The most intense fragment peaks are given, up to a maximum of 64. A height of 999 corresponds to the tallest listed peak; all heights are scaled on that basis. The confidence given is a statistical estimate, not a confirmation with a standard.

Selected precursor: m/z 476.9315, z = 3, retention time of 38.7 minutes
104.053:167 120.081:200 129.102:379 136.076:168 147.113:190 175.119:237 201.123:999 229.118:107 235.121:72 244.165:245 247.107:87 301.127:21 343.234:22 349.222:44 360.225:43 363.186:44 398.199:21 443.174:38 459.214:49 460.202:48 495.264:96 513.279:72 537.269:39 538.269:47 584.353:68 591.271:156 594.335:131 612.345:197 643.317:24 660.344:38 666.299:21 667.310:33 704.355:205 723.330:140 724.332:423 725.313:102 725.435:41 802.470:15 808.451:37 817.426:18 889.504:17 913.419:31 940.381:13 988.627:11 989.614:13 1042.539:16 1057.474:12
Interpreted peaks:
| m/z | ion |
|---|---|
| 147.11 | y1 |
| 363.19 | y3 |
| 591.27 | y5 |
| 704.36 | y6 |
| 513.28 | b4 |
| 612.35 | b5 |
| 725.44 | b6 |
| 129.10 | y1-H2O |
| 459.21 | y4-H2O |
| 460.20 | y4-NH3 |
| 495.26 | b4-H2O |
| 594.34 | b5-H2O |
| 584.35 | a5 |
First choice: ELRNVLLNNSEK (confident)
Elemental formula: C60H105N19O21
Calculated mass: 1427.7732 Da
Backbone bonds with an ion: 6 of 11
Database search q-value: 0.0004
Protein: RNA cytosine C(5)-methyltransferase NSUN2 (Nsun2, Q1HFZ0)
Taxon: Mus musculus
Observed mass: 1427.773 Da

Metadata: The material is from Mus musculus. Enzymatic digestion was performed using trypsin. Spectra from Q Exactive HF-X, fragmentation method HCD.